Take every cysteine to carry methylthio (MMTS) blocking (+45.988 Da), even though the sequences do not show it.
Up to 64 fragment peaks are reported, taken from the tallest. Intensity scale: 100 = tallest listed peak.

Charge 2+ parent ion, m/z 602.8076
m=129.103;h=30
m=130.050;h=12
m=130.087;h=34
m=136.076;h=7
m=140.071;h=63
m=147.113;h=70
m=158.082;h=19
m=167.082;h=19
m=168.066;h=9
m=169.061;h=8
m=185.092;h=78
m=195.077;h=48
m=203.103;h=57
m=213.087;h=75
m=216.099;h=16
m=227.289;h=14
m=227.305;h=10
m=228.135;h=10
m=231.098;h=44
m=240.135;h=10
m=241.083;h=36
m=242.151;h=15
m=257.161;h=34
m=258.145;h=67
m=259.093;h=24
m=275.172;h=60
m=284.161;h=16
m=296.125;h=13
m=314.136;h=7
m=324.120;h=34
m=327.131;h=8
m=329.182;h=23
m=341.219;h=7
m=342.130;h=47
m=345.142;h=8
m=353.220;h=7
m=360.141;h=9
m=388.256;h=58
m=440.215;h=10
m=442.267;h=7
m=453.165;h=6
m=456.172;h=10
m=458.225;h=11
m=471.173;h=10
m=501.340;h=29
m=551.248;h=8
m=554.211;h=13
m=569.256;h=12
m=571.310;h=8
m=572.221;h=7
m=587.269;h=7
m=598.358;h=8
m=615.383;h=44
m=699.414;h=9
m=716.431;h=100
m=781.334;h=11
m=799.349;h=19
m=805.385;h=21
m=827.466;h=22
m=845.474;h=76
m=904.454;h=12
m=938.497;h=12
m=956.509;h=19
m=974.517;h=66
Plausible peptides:
* ETEETNLLQK [0.99]
Modifications: none
Elemental formula: C50H85N13O21
Calculated monoisotopic mass: 1203.5983 Da
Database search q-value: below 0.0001
Neutral mass: 1203.601 Da
Interpreted peaks: {"y1-H2O": 129.103, "y1-NH3": 130.087, "y1": 147.113, "a2": 203.103, "b2-H2O": 213.087, "int TN": 216.099, "int NL": 228.135, "b2": 231.098, "int EE-H2O": 241.083, "int LQ": 242.151, "y2-H2O": 257.161, "y2-NH3": 258.145, "int EE": 259.093, "y2": 275.172, "int ETN-H2O": 327.131, "int TNL": 329.182, "int NLL": 341.219, "b3-H2O": 342.130, "int ETN": 345.142, "b3": 360.141, "y3": 388.256, "int TNLL": 442.267, "int ETNL": 458.225, "b4-H2O": 471.173, "y4": 501.340, "b5-H2O": 572.221, "y5-NH3": 598.358, "y5": 615.383, "y6": 716.431, "b7-H2O": 799.349, "y7-H2O": 827.466, "y7": 845.474, "y8-H2O": 956.509, "y8": 974.517}

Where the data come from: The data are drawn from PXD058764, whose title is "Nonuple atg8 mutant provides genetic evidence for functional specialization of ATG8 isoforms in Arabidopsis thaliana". Derived from Arabidopsis thaliana. Digestion was done with trypsin. The instrument was Orbitrap Exploris 480, and the fragmentation method was HCD.